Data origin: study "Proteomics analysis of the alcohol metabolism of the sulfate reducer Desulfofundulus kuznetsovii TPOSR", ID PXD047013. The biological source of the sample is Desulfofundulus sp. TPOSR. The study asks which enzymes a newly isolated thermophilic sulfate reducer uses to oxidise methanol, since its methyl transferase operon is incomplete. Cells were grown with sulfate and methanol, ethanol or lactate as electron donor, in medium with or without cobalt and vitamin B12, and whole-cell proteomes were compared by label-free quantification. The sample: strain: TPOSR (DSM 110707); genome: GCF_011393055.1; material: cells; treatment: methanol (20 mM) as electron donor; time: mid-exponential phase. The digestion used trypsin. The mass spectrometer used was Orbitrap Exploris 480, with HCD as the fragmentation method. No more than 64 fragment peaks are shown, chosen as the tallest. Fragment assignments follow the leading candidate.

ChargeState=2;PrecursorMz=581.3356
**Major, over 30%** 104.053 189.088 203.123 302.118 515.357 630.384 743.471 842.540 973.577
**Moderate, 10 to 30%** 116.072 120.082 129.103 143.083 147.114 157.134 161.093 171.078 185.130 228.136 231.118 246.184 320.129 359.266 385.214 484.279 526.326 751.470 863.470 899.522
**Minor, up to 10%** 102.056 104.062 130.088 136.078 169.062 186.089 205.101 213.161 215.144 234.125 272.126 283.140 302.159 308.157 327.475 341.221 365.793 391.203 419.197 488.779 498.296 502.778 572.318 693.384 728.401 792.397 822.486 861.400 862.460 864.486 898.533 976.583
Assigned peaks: y1 at 147.11, y2 at 246.18, y3 at 359.27, y5 at 515.36, y6 at 630.38, y7 at 743.47, y8 at 842.54, y9 at 973.58, b2 at 189.09, b3 at 320.13, b4 at 419.20, y1-H2O at 129.10, y1-NH3 at 130.09, b2-H2O at 171.08, b3-H2O at 302.12, a2 at 161.09, a4 at 391.20, int MV-CO at 203.12, int VI at 213.16, int MV at 231.12, int DGV at 272.13, M immonium at 104.05
Peptide candidates: {"STMVIDGVLVK": "secure, 99%"}
Modifications: none | Molecular formula: C51H92N12O16S | Theoretical neutral mass: 1160.6475 Da | Matched intensity: 65% | Bonds covered: 8 of 10 | Residues whose order the peaks leave open: S1-T2, G7-V8